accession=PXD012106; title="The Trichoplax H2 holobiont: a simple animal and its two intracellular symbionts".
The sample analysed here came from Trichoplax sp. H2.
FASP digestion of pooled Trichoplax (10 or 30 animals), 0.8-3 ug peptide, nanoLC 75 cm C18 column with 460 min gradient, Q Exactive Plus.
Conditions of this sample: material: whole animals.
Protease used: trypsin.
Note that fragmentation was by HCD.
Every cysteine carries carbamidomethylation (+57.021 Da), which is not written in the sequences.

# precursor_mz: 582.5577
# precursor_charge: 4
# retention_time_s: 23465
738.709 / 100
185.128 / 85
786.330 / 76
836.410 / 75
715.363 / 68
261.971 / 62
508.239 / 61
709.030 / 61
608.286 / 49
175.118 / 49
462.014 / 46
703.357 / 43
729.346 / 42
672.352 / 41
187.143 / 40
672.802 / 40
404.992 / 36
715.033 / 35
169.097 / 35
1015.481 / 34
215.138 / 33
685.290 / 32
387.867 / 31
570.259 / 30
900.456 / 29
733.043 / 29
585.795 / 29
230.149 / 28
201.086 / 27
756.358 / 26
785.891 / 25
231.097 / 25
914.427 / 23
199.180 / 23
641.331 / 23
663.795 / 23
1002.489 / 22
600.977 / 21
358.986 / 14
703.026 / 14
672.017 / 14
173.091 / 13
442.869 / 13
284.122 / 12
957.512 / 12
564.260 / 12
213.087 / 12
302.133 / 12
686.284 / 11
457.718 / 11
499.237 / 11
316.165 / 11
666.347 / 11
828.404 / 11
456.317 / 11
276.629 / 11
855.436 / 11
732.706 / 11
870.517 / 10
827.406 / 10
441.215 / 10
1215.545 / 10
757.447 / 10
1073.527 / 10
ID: LAETLKTLLEAETKTDEHER (prob. 0.99)
Calculated mass: 2326.2016 Da
Backbone bonds with an ion: 16 of 19
Protein: Tropomyosin (TRIADDRAFT_60383, B3S827)
Residues the ladder does not order: T4-L5, A11-E12, H18-E19
What each peak is: 175.12 -> y1 | 441.22 -> y3 | 570.26 -> y4 | 685.29 -> y5 | 786.33 -> y6 | 914.43 -> y7 | 457.72 -> y7^2 | 1015.48 -> y8 | 508.24 -> y8^2 | 1215.55 -> y10 | 608.29 -> y10^2 | 672.80 -> y11^2 | 729.35 -> y12^2 | 785.89 -> y13^2 | 836.41 -> y14^2 | 900.46 -> y15^2 | 672.02 -> y17^3 | 715.03 -> y18^3 | 738.71 -> y19^3 | 185.13 -> b2 | 757.45 -> b7 | 870.52 -> b8 | 276.63 -> y4-H2O^2 | 499.24 -> y8-H2O^2 | 564.26 -> y9-NH3^2 | 663.80 -> y11-H2O^2 | 827.41 -> y14-H2O^2 | 173.09 -> internal AE-CO | 187.14 -> internal TL-CO | 201.09 -> internal AE | 213.09 -> internal ET-H2O | 215.14 -> internal TL | 230.15 -> internal KT | 231.10 -> internal ET | 284.12 -> internal AET-H2O | 302.13 -> internal AET | 456.32 -> internal LKTL | 715.36 -> y18^3 M+1